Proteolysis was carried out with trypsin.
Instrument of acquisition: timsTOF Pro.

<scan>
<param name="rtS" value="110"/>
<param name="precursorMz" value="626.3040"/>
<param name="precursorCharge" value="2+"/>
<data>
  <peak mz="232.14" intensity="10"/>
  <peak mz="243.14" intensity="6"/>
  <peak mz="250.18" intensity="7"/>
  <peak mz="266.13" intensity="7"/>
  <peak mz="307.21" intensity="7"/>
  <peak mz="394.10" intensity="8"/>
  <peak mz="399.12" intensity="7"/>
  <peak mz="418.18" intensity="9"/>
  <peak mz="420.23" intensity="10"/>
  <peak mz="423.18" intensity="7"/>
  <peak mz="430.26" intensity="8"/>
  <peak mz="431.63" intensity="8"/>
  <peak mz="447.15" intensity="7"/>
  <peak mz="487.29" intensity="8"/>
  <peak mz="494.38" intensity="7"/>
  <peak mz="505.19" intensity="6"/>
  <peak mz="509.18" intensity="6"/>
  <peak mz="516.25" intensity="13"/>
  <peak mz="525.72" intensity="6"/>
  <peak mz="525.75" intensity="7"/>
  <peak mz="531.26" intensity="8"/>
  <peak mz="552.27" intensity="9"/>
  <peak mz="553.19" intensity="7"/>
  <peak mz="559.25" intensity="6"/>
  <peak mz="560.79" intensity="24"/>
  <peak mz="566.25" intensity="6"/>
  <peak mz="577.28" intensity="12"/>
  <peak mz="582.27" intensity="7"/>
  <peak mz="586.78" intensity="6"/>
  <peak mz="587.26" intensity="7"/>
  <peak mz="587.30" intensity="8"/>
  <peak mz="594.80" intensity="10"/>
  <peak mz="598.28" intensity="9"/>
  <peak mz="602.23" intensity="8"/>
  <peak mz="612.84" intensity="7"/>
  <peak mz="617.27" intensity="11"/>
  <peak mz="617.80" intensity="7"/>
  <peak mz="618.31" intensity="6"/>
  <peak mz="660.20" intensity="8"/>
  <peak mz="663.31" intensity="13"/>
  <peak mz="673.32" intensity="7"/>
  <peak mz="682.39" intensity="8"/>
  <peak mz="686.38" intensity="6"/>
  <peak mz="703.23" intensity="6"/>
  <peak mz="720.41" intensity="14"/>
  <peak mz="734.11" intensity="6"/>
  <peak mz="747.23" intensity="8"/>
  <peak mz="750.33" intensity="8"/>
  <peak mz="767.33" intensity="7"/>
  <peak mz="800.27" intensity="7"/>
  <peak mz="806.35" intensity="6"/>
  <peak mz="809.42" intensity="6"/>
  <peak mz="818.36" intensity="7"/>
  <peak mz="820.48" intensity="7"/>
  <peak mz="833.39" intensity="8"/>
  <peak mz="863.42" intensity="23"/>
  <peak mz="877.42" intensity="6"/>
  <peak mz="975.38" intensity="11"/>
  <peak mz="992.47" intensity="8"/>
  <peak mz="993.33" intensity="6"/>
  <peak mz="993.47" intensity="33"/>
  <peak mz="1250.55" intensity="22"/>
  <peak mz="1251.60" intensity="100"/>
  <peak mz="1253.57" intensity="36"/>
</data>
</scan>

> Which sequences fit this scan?
MKELSQDSTGR
Est. probability: 99%

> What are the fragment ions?
y2 = 232.14; y4 = 420.23; y10-NH3 2+ = 552.27; y10 2+ = 560.79; parent-NH3 2+ = 617.80; y6 = 663.31; y7 = 750.33; y8 = 863.42; y9 = 992.47

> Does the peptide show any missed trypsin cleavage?
1: after K2.

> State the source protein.
Spermine synthase (SMS, P52788), residues 97 to 107.

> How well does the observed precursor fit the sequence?
The mass error is +0.8 ppm, as the calculated m/z is 626.3035.